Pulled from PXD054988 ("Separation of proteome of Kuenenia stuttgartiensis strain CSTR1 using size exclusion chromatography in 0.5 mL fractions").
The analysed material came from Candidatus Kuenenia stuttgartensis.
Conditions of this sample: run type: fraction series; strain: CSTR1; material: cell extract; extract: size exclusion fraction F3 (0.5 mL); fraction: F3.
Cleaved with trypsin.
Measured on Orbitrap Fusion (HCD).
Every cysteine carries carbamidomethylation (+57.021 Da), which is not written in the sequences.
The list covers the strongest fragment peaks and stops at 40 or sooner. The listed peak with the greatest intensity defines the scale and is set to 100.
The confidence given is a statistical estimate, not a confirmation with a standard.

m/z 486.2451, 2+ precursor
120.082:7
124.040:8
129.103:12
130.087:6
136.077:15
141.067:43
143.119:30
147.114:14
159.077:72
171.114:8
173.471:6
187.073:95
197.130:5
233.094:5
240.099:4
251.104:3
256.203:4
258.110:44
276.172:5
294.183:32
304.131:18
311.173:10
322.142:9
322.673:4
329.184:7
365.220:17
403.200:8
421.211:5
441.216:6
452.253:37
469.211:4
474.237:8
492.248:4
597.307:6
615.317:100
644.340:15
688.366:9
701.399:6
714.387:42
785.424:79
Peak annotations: 120.082 = imm F, 129.103 = y1-H2O, 130.087 = y1-NH3, 136.077 = imm Y, 143.119 = internal-AV-CO, 147.114 = y1, 159.077 = a2, 171.114 = internal-AV, 187.073 = b2, 233.094 = internal-YS-H2O, 240.099 = b3-H2O, 251.104 = internal-YS, 258.110 = b3, 276.172 = y2-H2O, 294.183 = y2, 304.131 = internal-YSA-H2O, 322.142 = internal-YSA, 365.220 = y3, 421.211 = internal-AVYS, 452.253 = y4, 469.211 = internal-YSAF, 597.307 = y5-H2O, 615.317 = y5, 714.387 = y6, 785.424 = y7
Best candidate: GEAVYSAFK (prob. 99%)
Calculated monoisotopic mass: 970.4760 Da
Bonds covered: 7 of 8
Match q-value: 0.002
Protein match: Putative hydroxylamine oxidoreductase hao (hao, Q1Q5N7)
Protein's organism: Kuenenia stuttgartiensis
Residues whose order the peaks leave open: G1-E2